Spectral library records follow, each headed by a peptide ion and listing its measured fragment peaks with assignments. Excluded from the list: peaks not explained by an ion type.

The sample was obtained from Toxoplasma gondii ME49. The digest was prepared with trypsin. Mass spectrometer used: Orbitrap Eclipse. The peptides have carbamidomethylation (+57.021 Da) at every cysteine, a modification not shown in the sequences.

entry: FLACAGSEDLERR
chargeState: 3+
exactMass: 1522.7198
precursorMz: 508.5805
mass: [102.055, 112.086, 120.080, 133.043, 175.118, 204.080, 232.074, 233.164, 261.159, 287.176, 331.221, 481.237, 516.756, 556.313, 573.347, 588.262, 596.772, 632.290, 688.831, 800.397, 944.440, 961.470, 1015.483]
h: [17, 17, 375, 38, 128, 40, 52, 346, 97, 50, 36, 76, 181, 27, 57, 33, 229, 1000, 179, 42, 76, 24, 56]
ann: ["immonium E", "immonium R-NH3", "immonium F", "immonium C(cam)", "y(1)", "AC-CO internal", "AC internal", "a(2)", "b(2)", "y(4)(2+)", "y(2)", "y(8)(2+)", "y(9)(2+)", "y(4)-NH3", "y(4)", "y(10)-NH3(2+)", "y(10)(2+)", "y(11)(2+)", "y(12)(2+)", "y(6)-NH3", "y(8)-NH3", "y(8)", "y(9)-NH3"]
How sure: 99%

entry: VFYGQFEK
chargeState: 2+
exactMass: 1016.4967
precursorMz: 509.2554
mass: [84.044, 84.080, 101.071, 120.081, 129.102, 130.086, 136.076, 147.113, 186.086, 219.149, 247.144, 258.145, 276.155, 333.158, 349.151, 423.223, 496.220, 608.304, 771.366, 918.434]
h: [72, 115, 66, 750, 179, 76, 214, 150, 34, 659, 166, 71, 71, 33, 140, 149, 57, 317, 1000, 354]
ann: ["immonium E-H2O", "immonium K-NH3", "immonium Q", "immonium F", "y(1)-H2O", "y(1)-NH3", "immonium Y", "y(1)", "GQ internal", "a(2)", "b(2)", "y(2)-H2O", "y(2)", "GQF internal", "YGQ internal", "y(3)", "FYGQ internal", "y(5)", "y(6)", "y(7)"]
How sure: 99%

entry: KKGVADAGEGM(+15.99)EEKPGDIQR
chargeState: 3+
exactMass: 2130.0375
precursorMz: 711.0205
mass: [129.102, 175.119, 257.197, 407.230, 413.287, 416.261, 588.305, 595.279, 599.349, 638.308, 659.801, 668.325, 668.658, 685.363, 689.687, 690.022, 702.829, 705.012, 705.350, 723.846, 724.351, 731.336, 766.855, 767.357, 792.366, 813.459, 827.888, 828.389, 856.452, 859.883, 860.390, 905.933, 906.432, 937.931, 938.430, 942.507, 1001.982, 1002.483, 1071.539, 1125.546, 1254.598, 1318.593]
h: [362, 156, 136, 52, 48, 194, 48, 45, 66, 78, 83, 182, 309, 1000, 311, 613, 93, 57, 147, 72, 72, 57, 106, 123, 44, 113, 55, 94, 57, 136, 196, 164, 205, 332, 449, 53, 75, 113, 69, 46, 83, 70]
ann: ["b(2)(2+)", "y(1)", "b(2)", "y(7)(2+)", "b(4)", "y(3)", "y(5)", "b(12)(2+)", "b(6)", "y(11)(2+)", "b(13)(2+)", "y(19)(3+)", "y(19)(3+) isotope", "y(6)", "prec-CH4SO(3+)", "prec-CH4SO(3+) isotope", "y(12)(2+)", "prec-H2O(3+)", "prec-NH3(3+)", "b(14)(2+)", "b(14)(2+) isotope", "y(13)(2+)", "y(14)(2+)", "y(14)(2+) isotope", "b(16)-NH3(2+)", "y(7)", "y(16)-CH4SO(2+)", "y(16)-CH4SO(2+) isotope", "b(9)", "y(16)(2+)", "y(16)(2+) isotope", "b(18)-H2O(2+)", "b(18)-NH3(2+)", "y(18)(2+)", "y(18)(2+) isotope", "y(8)", "y(19)(2+)", "y(19)(2+) isotope", "y(9)", "b(12)-CH4SO", "b(13)-CH4SO", "b(13)"]
How sure: 99%

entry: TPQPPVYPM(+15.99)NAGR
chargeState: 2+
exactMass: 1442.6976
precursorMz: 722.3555
mass: [101.071, 136.075, 171.113, 175.119, 199.108, 294.180, 327.166, 510.753, 527.279, 559.278, 597.310, 661.311, 690.362, 760.376, 824.375, 923.454, 956.493, 1020.495, 1053.550, 1117.547, 1181.611, 1245.609]
h: [274, 86, 131, 130, 79, 54, 70, 82, 444, 1000, 266, 372, 76, 122, 214, 78, 446, 453, 979, 811, 93, 87]
ann: ["immonium Q", "immonium Y", "a(2)", "y(1)", "b(2)", "PPV internal", "b(3)", "y(9)(2+)", "y(10)-CH4SO(2+)", "y(10)(2+)", "y(6)-CH4SO", "y(6)", "prec-CH4SO(2+)", "y(7)-CH4SO", "y(7)", "y(8)", "y(9)-CH4SO", "y(9)", "y(10)-CH4SO", "y(10)", "y(11)-CH4SO", "y(11)"]
How sure: 99%

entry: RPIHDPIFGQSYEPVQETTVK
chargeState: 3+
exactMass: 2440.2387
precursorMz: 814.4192
mass: [120.080, 129.102, 136.075, 147.113, 169.133, 175.119, 197.129, 310.170, 325.188, 347.229, 358.696, 415.239, 448.278, 451.254, 454.231, 488.772, 504.306, 517.284, 577.320, 581.314, 615.825, 619.333, 624.830, 697.356, 705.378, 716.384, 770.885, 801.474, 804.448, 829.471, 883.491, 901.501, 976.532, 1030.543, 1033.557, 1161.617, 1193.605, 1230.640, 1248.642, 1280.641, 1465.727, 1540.753, 1612.786]
h: [87, 59, 102, 46, 52, 57, 60, 207, 62, 52, 337, 288, 75, 159, 62, 166, 105, 87, 78, 202, 333, 619, 226, 78, 177, 105, 141, 148, 74, 403, 46, 1000, 340, 309, 200, 114, 284, 99, 83, 298, 115, 119, 94]
ann: ["immonium F", "y(1)-H2O", "immonium Y", "y(1)", "PV-CO internal", "b(3)-H2O(2+)", "PV internal", "b(5)(2+)", "PVQ internal", "y(3)", "b(6)(2+)", "b(7)(2+)", "y(4)", "y(8)(2+)", "EPVQ internal", "b(8)(2+)", "b(4)", "b(9)(2+)", "y(5)", "b(10)(2+)", "b(11)-H2O(2+)", "b(5)", "b(11)(2+)", "b(12)-H2O(2+)", "y(6)", "b(6)", "b(13)(2+)", "a(7)", "y(7)", "b(7)", "y(8)-H2O", "y(8)", "b(8)", "y(9)", "b(9)", "b(10)", "y(10)", "b(11)-H2O", "b(11)", "y(11)", "y(13)", "b(13)", "y(14)"]
How sure: 99%

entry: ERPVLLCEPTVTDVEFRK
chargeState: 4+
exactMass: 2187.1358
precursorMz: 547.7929
mass: [120.080, 129.102, 130.087, 133.043, 147.112, 354.723, 447.735, 482.273, 595.358, 596.333, 678.385, 708.443, 793.419, 894.467, 993.538, 1094.594, 1191.632]
h: [794, 467, 190, 229, 213, 127, 184, 252, 1000, 808, 227, 556, 172, 638, 234, 171, 348]
ann: ["immonium F", "y(1)-H2O", "y(1)-NH3", "immonium C(cam)", "y(1)", "b(6)(2+)", "y(7)(2+)", "b(4)", "b(5)", "y(10)(2+)", "y(5)", "b(6)", "y(6)", "y(7)", "y(8)", "y(9)", "y(10)"]
How sure: 99%